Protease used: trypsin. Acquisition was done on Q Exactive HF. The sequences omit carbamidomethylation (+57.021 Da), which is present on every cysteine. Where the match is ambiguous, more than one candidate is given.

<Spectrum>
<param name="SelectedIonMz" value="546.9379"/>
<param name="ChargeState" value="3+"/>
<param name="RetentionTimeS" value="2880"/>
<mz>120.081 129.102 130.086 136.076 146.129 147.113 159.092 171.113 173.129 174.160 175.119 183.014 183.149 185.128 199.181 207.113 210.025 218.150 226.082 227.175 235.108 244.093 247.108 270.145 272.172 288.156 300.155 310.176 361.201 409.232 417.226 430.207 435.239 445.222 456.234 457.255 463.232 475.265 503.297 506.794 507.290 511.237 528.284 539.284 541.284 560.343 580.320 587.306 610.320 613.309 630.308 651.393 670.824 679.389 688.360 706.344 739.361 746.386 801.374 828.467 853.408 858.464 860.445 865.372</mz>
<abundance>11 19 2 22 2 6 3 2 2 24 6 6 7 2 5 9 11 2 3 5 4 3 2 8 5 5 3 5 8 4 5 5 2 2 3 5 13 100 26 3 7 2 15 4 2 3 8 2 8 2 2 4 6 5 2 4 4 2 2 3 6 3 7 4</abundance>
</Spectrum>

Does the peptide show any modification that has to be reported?
No reportable modification.

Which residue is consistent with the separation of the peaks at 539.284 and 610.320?
The gap comes to 71.036. The residue that fits is alanine (A), residue mass 71.037.

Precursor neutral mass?
The expression (m/z − 1.00728) × 3 evaluates to 1637.792 Da.

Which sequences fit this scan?
SSIIADAQNEATQYK
Confidence: almost certain, 99%

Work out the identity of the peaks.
{"147.113": "y1", "310.176": "y2", "539.284": "y4", "270.145": "y4^2+", "610.320": "y5", "739.361": "y6", "853.408": "y7", "288.156": "b3", "587.306": "b6", "129.102": "y1-H2O", "130.086": "y1-NH3", "136.076": "Imm-Y"}

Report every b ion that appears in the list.
b3 and b6.